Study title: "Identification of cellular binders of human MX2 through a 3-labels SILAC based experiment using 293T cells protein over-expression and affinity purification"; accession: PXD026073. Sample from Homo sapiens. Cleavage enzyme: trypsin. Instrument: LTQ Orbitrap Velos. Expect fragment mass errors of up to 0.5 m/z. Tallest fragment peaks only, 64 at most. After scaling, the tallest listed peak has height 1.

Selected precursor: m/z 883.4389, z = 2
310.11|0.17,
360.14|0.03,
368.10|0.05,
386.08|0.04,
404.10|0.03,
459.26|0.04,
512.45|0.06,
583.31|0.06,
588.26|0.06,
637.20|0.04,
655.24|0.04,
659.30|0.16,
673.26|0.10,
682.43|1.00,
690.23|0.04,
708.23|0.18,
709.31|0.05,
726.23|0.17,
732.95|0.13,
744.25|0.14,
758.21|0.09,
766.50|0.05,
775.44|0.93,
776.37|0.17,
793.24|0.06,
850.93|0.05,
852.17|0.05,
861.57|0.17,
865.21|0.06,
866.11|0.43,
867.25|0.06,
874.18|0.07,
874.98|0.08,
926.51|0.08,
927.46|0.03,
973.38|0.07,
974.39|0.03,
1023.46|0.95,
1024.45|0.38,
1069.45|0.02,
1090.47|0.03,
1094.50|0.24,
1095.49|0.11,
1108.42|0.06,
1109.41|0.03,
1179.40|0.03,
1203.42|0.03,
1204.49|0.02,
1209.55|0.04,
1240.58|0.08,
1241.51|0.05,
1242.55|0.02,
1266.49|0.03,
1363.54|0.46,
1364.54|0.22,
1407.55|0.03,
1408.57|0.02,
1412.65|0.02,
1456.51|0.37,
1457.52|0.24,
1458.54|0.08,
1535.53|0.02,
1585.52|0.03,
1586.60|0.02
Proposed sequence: TDIAR(+6)TEYLSNADER(+6)
Confidence: unlikely
Peak annotations:
* 775.44 = y13²⁺ or b7-H2O
* 1456.51 = b13
* 1457.52 = b13+i
* 310.11 = y2
* 973.38 = y8
* 974.39 = y8+i
* 1203.42 = y10
* 1204.49 = y10+i
* 1069.45 = b9